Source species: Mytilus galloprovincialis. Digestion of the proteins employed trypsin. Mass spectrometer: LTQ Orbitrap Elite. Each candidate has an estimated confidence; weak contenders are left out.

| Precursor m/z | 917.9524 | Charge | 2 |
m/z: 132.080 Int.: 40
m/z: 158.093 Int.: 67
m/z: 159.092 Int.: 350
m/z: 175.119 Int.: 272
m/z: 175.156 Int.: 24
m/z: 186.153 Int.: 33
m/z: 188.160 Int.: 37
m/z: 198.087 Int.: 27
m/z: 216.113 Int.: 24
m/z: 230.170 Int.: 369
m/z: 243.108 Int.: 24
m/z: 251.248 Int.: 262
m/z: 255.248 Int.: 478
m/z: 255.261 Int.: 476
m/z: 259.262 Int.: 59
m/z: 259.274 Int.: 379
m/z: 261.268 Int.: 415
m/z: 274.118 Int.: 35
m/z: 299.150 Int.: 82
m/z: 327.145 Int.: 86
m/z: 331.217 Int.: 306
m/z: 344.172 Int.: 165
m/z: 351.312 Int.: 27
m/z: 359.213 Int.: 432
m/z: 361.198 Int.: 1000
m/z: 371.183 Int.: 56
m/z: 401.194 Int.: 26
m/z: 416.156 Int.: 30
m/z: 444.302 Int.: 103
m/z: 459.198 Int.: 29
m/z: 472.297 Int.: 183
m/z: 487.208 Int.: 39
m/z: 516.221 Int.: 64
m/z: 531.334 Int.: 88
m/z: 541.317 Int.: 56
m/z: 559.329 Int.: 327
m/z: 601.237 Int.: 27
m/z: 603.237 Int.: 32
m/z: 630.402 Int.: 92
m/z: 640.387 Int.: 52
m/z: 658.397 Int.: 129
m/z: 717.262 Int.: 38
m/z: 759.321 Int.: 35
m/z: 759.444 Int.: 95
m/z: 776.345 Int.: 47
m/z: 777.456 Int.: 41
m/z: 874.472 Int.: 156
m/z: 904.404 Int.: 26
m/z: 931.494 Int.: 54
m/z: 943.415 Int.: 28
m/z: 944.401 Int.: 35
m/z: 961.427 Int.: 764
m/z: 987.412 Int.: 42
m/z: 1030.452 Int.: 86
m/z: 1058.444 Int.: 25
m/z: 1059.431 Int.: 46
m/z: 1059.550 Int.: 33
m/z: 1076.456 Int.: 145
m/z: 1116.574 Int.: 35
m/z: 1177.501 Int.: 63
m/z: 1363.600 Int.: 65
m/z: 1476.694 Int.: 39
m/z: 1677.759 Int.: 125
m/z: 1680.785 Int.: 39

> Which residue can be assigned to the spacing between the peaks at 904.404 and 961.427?
Peak-to-peak difference 57.023; matches glycine (G), residue mass 57.021.

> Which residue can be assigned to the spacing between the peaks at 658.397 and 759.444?
The gap amounts to 101.047; the matching residue is threonine (T) at residue mass 101.048.

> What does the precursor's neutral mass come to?
1833.890 Da, calculated as (m/z − 1.00728) × 2.

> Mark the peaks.
175.12	y1 +R
361.20	y2 +W
776.35	y6
904.40	y7 +Q
961.43	y8 +G
1076.46	y9 +N(deam)
1177.50	y10 +T
1363.60	y12 +SV
1476.69	y13 +L
359.21	b1 +(tmt)-E
472.30	b2 +L
559.33	b3 +S
658.40	b4 +V
759.44	b5 +T
874.47	b6 +N(deam)
931.49	b7 +G
1059.55	b8 +Q
1116.57	b9 +G
158.09	y1-NH3
344.17	y2-NH3
459.20	y3-NH3
516.22	y4-NH3
759.32	y6-NH3
943.42	y8-H2O
944.40	y8-NH3
1058.44	y9-H2O
1059.43	y9-NH3
541.32	b3-H2O
640.39	b4-H2O
331.22	a1
444.30	a2
531.33	a3
630.40	a4
243.11	int GQG
416.16	int GWGD
159.09	immonium W
230.17	tag ion

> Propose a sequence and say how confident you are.
(tmt)-ELSVTN(deam)GQGWGDWR
Conf.: 99%

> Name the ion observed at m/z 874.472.
That peak, m/z 874.472, is b6: the first 6 residues (ELSVTN), charge 1+.

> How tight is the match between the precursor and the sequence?
The m/z calculates to 917.9497, so the error is +2.9 ppm.

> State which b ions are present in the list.
b1, b2, b3, b4, b5, b6, b7, b8 and b9.